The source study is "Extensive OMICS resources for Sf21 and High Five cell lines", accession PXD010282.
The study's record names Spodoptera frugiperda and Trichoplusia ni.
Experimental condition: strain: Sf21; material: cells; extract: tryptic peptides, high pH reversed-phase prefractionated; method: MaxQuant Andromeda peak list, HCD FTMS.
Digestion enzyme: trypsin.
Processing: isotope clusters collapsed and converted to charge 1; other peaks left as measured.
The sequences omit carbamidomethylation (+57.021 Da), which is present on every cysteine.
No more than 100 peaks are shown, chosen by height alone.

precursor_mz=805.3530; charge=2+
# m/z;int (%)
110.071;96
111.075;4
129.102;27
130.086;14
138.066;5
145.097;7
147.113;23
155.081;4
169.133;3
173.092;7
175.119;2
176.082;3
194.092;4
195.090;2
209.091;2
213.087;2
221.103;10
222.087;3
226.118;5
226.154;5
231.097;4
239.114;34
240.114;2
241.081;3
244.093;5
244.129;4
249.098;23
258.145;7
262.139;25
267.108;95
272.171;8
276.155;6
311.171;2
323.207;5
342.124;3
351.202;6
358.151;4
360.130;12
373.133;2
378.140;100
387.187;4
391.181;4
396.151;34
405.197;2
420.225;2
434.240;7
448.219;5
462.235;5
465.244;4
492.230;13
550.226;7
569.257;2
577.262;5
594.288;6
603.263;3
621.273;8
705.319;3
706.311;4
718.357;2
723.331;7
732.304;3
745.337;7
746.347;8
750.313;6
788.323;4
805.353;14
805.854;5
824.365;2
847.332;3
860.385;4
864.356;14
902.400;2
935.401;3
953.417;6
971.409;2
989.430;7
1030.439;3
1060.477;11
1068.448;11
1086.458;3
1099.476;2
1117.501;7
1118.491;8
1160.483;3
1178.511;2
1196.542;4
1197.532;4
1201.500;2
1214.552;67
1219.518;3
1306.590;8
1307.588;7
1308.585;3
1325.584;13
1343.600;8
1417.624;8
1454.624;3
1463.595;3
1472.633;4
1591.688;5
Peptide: HEEPGPVNEETEDK
Assignment confidence: 99%
Molecular formula: C66H100N18O29
Calculated mass: 1608.6904 Da
Precursor mass error: +0.7 ppm
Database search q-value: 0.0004
Stretches of unproven order: P6-V7
Ion assignments: imm. H = 110.071 | imm. H 13C = 111.075 | y1-H2O = 129.102 | y1-NH3 = 130.086 | y1 = 147.113 | int(PG) = 155.081 | int(ET-H2O) = 213.087 | int(ET) = 231.097 | a2 = 239.114 | int(NE) = 244.093 | y2-H2O = 244.129 | b2-H2O = 249.098 | y2 = 262.139 | b2 = 267.108 | int(PVN) = 311.171 | int(PGPV) = 351.202 | int(NEE) = 373.133 | b3-H2O = 378.140 | y3 = 391.181 | b3 = 396.151 | int(PGPVN) = 465.244 | y4 = 492.230 | b5 = 550.226 | int(PVNEE) = 569.257 | int(PGPVNE) = 594.288 | y5-H2O = 603.263 | y5 = 621.273 | b13++ = 732.304 | b7 = 746.347 | y6 = 750.313 | precursor++ = 805.353 | precursor++ 13C = 805.854 | y7-NH3 = 847.332 | b8 = 860.385 | y7 = 864.356 | b9 = 989.430 | y9 = 1060.477 | y10 = 1117.501 | y11-H2O = 1196.542 | y11-NH3 = 1197.532 | b11-H2O = 1201.500 | y11 = 1214.552 | b11 = 1219.518 | y12-H2O = 1325.584 | y12 = 1343.600 | y13-H2O = 1454.624 | b13 = 1463.595 | y13 = 1472.633